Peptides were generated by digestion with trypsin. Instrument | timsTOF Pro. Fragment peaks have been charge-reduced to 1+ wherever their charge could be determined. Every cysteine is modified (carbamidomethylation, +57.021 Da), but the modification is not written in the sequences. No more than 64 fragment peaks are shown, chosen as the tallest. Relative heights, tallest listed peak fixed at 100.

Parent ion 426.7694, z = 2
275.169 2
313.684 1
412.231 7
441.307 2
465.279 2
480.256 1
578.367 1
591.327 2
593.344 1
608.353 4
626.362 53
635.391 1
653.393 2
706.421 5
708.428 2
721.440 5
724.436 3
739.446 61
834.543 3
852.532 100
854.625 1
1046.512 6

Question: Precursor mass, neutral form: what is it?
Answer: The expression (m/z − 1.00728) × 2 evaluates to 851.524 Da.

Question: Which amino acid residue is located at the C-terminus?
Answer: Lysine (K)

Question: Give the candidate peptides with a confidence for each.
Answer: ILK[hydroxyisobutyryl]HGAK
How sure: fairly confident, 90%

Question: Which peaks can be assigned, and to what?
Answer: 275.17 [y3]; 313.68 [y5^2]; 412.23 [y4]; 441.31 [b3]; 465.28 [int(LK[hydroxyisobutyryl]H)]; 480.26 [int(K[hydroxyisobutyryl]HGA)]; 578.37 [b4]; 626.36 [y5]; 635.39 [b5]; 706.42 [b6]; 739.45 [y6]; 852.53 [prec]

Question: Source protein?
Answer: Myosin regulatory light chain 12B (Myl12b, Q3THE2), residues 162 to 168 (shared; other genes: 5).

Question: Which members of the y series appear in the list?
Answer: y3, y4, y5 and y6.

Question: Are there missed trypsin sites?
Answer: No missed sites.